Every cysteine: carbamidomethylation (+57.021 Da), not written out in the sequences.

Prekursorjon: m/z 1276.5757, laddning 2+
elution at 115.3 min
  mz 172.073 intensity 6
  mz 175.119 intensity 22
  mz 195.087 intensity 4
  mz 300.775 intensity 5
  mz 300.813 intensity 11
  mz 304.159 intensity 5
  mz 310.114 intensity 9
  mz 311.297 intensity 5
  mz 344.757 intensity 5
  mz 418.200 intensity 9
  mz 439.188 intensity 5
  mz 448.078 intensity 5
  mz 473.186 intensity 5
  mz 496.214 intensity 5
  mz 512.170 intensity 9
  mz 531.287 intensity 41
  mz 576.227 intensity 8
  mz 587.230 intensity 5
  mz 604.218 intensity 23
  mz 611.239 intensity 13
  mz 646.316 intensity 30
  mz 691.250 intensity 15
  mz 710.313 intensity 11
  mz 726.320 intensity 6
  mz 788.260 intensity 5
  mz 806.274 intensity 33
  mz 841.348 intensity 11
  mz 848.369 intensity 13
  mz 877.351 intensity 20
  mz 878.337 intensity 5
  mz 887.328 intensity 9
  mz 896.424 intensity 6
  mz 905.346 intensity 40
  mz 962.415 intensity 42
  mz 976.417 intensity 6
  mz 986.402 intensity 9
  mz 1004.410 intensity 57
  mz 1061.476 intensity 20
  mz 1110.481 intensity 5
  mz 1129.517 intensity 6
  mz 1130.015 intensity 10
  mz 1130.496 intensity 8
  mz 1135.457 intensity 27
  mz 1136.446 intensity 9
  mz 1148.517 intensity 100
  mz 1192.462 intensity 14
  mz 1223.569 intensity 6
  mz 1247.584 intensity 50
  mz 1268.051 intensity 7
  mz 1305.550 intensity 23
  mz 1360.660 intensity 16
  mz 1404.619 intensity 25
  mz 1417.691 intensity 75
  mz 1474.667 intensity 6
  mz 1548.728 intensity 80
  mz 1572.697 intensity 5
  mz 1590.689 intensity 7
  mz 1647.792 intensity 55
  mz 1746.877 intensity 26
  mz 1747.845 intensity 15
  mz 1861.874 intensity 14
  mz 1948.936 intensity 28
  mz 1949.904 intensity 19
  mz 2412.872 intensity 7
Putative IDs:
- YMN(deam)GHSDVVMGLVSVNSDDLNER (0.95)
Modified residues: deamidation on N3
Molecular formula: C105H166N30O40S2
Explained intensity: 83%
Backbone bonds with an ion: 18 of 22
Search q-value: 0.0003
Source protein: Cystathionine gamma-lyase (Cth, A0A0G2K3C5)
Position in protein: 212-234
Protein's organism: Rattus norvegicus
Stretches of unproven order: Y1-M2, N3-H5, S17-D18
Assigned peaks: 175.119 (y(1)) | 195.087 (int. GH) | 304.159 (y(2)) | 310.114 (int. N(deam)GH) | 418.200 (y(3)) | 531.287 (y(4)) | 604.218 (b(5)) | 646.316 (y(5)) | 691.250 (b(6)) | 788.260 (b(7)-H2O) | 806.274 (b(7)) | 848.369 (y(7)) | 877.351 (a(8)) | 887.328 (b(8)-H2O) | 905.346 (b(8)) | 962.415 (y(8)) | 976.417 (a(9)) | 986.402 (b(9)-H2O) | 1004.410 (b(9)) | 1061.476 (y(9)) | 1129.517 (y(21)^2) | 1130.015 (y(21)^2 M+1) | 1130.496 (y(10)-H2O) | 1135.457 (b(10)) | 1148.517 (y(10)) | 1192.462 (b(11)) | 1247.584 (y(11)) | 1268.051 (precursor-NH3^2) | 1305.550 (b(12)) | 1360.660 (y(12)) | 1404.619 (b(13)) | 1417.691 (y(13)) | 1548.728 (y(14)) | 1572.697 (b(15)-H2O) | 1647.792 (y(15)) | 1746.877 (y(16)) | 1861.874 (y(17)) | 1948.936 (y(18))

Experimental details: Organism(s): Rattus norvegicus. The study asks how long-term dietary disulfiram changes the liver proteome in relation to its anti-obesity effects. Male Sprague-Dawley rats were fed standard diet alone or supplemented with a low or high dose of disulfiram for 12 weeks (8 per group). Livers were analysed by label-free proteomics. The sample: strain: Sprague-Dawley; material: liver; treatment: none (standard diet alone); dose: 0 mg/kg body weight; medium: standard diet; time: 12 weeks. Digested with trypsin. Which instrument and fragmentation? Q Exactive and HCD.